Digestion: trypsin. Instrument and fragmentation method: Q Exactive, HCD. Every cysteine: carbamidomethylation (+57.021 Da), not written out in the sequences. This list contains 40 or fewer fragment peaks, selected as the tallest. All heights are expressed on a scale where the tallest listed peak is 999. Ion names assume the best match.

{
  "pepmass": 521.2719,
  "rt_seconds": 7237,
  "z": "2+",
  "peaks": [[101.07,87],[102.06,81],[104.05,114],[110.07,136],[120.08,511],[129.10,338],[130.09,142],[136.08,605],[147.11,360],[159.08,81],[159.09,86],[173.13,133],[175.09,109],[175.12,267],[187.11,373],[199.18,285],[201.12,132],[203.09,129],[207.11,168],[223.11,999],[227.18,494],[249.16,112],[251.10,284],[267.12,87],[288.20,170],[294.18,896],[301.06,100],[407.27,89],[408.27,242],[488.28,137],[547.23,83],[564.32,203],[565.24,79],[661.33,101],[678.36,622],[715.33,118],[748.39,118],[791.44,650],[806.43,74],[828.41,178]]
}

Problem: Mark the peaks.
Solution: 175.12 y1 +R, 288.20 y2 +L, 564.32 y4 +FE, 678.36 y5 +N, 791.44 y6 +I, 251.10 b2 +SY, 661.33 y5-NH3, 223.11 a2, 102.06 immonium E, 120.08 immonium F, 136.08 immonium Y

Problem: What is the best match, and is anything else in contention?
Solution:
- SYINFELR: firm

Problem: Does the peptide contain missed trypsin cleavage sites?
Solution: No, none.